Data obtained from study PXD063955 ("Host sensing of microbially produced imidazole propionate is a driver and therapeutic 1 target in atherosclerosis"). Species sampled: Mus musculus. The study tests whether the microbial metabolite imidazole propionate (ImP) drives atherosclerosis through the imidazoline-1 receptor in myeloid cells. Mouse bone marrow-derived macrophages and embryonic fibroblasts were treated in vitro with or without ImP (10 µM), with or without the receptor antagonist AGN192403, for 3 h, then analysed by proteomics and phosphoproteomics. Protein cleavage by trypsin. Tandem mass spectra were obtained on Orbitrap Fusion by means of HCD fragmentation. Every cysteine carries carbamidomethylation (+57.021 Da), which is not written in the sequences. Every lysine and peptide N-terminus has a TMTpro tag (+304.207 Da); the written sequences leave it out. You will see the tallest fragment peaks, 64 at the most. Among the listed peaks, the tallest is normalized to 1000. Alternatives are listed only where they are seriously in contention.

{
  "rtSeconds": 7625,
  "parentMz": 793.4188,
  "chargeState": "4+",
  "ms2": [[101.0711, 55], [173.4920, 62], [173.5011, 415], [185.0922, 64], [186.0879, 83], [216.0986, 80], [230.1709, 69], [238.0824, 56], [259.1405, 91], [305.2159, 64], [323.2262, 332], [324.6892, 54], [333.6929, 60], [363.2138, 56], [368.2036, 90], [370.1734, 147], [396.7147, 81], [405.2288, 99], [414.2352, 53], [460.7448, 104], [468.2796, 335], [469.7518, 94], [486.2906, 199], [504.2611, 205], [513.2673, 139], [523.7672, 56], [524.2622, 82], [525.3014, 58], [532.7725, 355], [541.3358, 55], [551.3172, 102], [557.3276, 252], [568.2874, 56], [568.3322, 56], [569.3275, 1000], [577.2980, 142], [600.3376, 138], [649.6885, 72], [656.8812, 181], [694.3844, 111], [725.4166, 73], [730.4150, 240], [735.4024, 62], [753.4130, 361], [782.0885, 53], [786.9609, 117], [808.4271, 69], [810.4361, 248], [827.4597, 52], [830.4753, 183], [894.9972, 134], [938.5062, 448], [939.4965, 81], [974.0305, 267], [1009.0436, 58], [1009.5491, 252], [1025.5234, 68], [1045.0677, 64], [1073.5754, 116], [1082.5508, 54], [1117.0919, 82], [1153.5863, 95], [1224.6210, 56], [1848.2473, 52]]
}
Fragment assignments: imm. Q 101.0711, whole tag 305.2159, b3-NH3++ 333.6929, b6-H2O++ 532.7725, b7-H2O++ 568.2874, b7++ 577.2980, y13+++ 649.6885, y13++ 974.0305, y14++ 1009.5491, y15++ 1045.0677, b6 1082.5508, b7 1153.5863, b8 1224.6210
Top hit: IQHMHMAATLIEAM[Oxidation]FKM[Oxidation]RQSR
Certainty: 60%
Other contenders: none of these (40%)
Observed mass: 3169.646 Da